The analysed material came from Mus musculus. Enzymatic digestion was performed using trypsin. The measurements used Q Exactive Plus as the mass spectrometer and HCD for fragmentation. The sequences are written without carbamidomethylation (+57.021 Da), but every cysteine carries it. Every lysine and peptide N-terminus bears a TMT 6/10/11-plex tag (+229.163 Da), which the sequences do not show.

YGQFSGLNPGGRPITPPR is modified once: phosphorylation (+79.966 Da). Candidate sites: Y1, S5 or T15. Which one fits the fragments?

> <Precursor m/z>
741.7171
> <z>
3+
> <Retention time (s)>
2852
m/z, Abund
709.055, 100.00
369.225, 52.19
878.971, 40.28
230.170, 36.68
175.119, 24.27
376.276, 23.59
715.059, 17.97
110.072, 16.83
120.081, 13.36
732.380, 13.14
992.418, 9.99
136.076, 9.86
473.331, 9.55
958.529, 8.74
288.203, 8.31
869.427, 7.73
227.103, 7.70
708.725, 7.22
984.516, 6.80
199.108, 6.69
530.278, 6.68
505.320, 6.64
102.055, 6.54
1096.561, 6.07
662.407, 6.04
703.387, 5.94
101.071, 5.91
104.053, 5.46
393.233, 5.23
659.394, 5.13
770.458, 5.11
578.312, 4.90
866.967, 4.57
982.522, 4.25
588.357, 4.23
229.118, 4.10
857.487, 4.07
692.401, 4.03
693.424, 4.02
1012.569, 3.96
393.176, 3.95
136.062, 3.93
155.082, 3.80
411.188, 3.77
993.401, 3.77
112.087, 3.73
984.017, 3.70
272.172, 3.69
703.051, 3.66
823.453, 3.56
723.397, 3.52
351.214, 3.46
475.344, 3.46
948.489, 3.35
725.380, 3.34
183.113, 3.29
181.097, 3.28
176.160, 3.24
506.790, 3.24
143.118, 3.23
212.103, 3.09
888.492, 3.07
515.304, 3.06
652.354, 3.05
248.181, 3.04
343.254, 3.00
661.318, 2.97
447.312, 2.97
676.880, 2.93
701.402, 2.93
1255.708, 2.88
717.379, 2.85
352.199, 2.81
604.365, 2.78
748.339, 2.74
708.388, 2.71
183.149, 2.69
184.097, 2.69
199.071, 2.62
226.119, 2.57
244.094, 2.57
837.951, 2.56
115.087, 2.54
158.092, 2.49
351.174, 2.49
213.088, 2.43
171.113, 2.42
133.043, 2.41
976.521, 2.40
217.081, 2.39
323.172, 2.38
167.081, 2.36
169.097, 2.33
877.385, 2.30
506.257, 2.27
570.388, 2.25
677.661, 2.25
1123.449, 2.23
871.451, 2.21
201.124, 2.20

The position is T15, as in YGQFSGLNPGGRPIT(+79.97)PPR. T15 fits b12(2+) at 732.380, b6 at 869.427 and b8 at 1096.561; the alternative, S5, fails to. Looking at b12(2+) at 732.380, b6 at 869.427 and b8 at 1096.561, the match is with T15, not with Y1.

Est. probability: 0.99
Assignments: imm Q (101.071) | imm R-NH3 (112.087) | imm F (120.081) | imm Y (136.076) | internal-GL-CO (143.118) | internal-PG (155.082) | y1-NH3 (158.092) | internal-GL (171.113) | y1 (175.119) | internal-NP (212.103) | cleaved tag (230.170) | y2 (272.172) | y3-H2O (351.214) | y3-NH3 (352.199) | y3 (369.225) | b1 (393.233) | y10-H3PO4(2+) (515.304) | b3 (578.312) | y6-H3PO4 (662.407) | precursor-H3PO4(3+) (709.055) | b4 (725.380) | b12(2+) (732.380) | y17-H3PO4(2+) (866.967) | b6 (869.427) | b15-H3PO4(2+) (878.971) | b7 (982.522) | b8 (1096.561)